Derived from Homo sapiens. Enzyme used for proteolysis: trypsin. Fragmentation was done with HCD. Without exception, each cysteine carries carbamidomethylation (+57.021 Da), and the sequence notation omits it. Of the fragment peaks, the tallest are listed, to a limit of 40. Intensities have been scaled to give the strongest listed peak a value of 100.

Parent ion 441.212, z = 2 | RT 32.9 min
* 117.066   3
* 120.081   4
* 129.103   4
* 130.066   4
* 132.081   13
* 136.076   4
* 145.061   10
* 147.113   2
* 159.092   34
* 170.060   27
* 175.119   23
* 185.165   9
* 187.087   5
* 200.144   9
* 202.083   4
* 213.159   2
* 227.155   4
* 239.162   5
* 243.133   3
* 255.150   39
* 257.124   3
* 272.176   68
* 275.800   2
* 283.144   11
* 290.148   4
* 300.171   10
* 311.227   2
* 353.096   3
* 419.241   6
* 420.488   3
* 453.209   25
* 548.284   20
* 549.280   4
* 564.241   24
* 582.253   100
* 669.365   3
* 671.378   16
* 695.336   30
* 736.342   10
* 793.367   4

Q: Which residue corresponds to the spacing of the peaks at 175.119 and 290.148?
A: The distance between the peaks is 115.029, which fits the residue mass of aspartate (D), 115.027.

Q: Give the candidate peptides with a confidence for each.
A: WIEYDR
Match probability: 0.99
Not ruled out: none

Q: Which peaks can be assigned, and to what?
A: imm(Y) (136.076); imm(W) (159.092); y(1) (175.119); int IE (243.133); a(2) (272.176); y(2) (290.148); b(2) (300.171); y(3) (453.209); y(4)-H2O (564.241); y(4) (582.253); y(5) (695.336)